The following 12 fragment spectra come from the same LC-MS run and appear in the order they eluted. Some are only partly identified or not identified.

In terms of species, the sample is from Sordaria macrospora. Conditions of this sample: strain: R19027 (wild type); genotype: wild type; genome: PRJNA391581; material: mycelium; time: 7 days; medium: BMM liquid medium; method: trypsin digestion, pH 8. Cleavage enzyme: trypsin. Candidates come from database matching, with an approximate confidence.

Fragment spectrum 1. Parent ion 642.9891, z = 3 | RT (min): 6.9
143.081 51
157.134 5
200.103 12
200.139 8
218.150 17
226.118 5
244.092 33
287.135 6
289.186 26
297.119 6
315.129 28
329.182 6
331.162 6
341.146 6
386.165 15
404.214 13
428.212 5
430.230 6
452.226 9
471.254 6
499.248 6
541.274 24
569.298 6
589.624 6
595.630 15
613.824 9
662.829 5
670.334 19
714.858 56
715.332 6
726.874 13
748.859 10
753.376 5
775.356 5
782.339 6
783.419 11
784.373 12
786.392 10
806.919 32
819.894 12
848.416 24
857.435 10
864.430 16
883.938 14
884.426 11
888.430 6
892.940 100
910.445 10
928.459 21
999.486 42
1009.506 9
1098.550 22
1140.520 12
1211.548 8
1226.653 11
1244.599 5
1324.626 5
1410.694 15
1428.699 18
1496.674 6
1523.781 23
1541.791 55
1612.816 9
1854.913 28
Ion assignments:
ion	m/z
y15++	864.430
y16++	892.940
y16+++	595.630
y17++	928.459
b2	143.081
b3	200.103
y16-H2O++	883.938
y16-NH3++	884.426
int(DAG)	244.092
Peptide: AAGVDDDAGKVEEPLERR (toss-up, 45%); AAGDVDDAGKVEEPLERR (long shot, 10%)

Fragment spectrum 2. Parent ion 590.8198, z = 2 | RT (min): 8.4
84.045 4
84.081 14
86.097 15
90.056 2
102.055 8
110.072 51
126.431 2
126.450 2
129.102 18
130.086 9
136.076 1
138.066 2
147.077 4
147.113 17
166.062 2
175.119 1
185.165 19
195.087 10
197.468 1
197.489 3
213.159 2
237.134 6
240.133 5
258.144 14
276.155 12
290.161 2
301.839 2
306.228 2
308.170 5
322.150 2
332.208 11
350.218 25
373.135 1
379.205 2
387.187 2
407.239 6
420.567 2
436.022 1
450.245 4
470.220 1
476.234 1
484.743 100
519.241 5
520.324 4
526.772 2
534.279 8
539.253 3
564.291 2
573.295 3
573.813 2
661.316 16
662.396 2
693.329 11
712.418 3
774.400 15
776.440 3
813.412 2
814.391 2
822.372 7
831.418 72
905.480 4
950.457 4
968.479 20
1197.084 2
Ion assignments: no assignments
Peptide: unidentified

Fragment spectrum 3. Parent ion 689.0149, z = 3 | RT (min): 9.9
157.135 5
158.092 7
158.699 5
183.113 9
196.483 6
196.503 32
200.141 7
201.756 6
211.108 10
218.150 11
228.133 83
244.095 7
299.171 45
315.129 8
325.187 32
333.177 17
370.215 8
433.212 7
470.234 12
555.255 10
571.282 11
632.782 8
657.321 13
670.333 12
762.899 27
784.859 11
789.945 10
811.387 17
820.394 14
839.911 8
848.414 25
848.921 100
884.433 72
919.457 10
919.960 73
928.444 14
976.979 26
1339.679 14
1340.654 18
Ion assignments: no assignments
Peptide: unknown

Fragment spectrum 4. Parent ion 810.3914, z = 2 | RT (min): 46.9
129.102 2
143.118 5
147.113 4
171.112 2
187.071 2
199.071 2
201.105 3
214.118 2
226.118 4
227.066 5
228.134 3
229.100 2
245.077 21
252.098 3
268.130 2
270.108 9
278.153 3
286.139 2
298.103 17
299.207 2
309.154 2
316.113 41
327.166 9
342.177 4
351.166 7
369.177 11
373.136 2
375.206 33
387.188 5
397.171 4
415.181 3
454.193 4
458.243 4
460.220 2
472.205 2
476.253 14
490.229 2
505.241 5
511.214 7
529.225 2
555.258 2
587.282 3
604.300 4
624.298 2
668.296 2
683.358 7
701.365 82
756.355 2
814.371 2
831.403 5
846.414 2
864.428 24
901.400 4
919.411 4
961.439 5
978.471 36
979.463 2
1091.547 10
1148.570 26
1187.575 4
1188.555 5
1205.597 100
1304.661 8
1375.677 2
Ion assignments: no assignments
Peptide: no peptide assigned

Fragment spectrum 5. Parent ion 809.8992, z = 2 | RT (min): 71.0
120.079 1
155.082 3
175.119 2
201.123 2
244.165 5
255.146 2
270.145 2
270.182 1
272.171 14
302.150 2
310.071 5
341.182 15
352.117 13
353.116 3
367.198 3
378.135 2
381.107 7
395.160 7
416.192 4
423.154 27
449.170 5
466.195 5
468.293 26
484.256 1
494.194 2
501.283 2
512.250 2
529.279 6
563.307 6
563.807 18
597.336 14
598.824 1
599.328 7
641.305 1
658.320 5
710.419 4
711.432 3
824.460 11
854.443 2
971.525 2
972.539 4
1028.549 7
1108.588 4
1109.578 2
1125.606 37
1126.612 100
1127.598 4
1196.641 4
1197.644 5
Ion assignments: no assignments
Peptide: none found

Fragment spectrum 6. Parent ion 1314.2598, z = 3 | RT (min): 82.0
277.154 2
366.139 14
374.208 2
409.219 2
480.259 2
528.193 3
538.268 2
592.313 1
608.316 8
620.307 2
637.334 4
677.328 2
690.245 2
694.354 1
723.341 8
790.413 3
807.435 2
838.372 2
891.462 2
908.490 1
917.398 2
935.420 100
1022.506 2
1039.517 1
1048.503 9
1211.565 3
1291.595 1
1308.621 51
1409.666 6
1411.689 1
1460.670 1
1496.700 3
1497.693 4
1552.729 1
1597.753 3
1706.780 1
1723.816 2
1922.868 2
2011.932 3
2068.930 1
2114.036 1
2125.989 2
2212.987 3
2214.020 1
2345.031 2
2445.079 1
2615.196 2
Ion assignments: no assignments
Peptide: none found

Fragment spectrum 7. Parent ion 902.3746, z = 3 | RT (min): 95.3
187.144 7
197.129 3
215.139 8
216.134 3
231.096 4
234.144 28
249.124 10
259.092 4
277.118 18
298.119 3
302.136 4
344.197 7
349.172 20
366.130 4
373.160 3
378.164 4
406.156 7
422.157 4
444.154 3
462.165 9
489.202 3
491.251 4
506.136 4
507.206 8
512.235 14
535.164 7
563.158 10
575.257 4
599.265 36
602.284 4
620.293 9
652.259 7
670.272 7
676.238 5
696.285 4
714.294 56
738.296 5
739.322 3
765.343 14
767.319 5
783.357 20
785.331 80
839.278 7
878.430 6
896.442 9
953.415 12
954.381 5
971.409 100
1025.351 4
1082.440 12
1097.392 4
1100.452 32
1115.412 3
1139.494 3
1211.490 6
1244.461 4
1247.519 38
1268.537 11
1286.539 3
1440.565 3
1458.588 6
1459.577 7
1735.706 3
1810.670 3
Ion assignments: no assignments
Peptide: none found

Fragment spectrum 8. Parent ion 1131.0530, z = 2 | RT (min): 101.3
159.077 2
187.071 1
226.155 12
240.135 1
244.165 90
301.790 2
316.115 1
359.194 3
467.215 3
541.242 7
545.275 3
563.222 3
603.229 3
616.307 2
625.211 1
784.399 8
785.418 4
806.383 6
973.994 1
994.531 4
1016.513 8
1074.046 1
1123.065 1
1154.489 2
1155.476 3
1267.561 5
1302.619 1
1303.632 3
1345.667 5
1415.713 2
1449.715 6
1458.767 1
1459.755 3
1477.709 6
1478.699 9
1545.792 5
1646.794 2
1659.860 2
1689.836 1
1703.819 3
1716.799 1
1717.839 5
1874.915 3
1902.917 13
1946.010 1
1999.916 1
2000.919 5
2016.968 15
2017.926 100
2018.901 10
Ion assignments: no assignments
Peptide: unknown

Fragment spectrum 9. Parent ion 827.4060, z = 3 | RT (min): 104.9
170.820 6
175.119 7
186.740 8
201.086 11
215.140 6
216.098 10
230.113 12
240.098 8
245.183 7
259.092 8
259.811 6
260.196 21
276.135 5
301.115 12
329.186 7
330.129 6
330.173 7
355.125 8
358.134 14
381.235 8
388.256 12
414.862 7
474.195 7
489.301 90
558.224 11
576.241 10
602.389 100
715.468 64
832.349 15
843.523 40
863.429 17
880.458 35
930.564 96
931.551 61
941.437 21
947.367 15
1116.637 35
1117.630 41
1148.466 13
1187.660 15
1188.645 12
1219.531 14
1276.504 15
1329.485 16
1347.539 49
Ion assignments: no assignments
Peptide: unknown

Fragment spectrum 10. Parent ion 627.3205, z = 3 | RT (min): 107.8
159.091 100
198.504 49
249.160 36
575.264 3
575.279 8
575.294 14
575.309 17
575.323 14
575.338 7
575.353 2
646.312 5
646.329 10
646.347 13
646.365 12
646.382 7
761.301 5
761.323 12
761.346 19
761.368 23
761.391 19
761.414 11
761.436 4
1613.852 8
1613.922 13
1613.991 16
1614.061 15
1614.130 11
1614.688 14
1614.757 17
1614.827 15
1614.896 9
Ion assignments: no assignments
Peptide: unknown

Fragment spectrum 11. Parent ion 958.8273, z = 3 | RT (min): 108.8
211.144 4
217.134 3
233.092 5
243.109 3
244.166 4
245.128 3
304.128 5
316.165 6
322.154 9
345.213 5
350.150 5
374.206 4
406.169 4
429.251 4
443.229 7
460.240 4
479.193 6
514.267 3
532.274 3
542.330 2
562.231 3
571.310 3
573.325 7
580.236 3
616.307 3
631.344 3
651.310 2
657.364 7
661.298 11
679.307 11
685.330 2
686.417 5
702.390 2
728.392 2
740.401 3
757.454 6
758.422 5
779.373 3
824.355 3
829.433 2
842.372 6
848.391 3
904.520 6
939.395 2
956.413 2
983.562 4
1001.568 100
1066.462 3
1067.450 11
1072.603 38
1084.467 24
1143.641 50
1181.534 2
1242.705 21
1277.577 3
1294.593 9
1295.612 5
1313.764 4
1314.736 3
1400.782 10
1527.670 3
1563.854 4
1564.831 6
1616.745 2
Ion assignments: no assignments
Peptide: unidentified

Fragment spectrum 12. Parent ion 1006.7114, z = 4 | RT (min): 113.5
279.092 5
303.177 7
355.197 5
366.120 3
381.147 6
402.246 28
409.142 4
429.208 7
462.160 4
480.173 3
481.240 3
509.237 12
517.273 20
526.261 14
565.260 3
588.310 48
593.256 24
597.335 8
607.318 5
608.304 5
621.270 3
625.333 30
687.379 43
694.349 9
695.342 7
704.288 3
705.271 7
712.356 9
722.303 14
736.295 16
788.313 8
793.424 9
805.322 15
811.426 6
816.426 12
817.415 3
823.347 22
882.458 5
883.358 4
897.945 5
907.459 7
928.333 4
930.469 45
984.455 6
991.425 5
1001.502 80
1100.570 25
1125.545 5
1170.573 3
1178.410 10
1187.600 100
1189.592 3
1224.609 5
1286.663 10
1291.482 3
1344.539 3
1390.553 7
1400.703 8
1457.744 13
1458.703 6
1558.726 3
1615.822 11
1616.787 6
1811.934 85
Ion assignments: no assignments
Peptide: unknown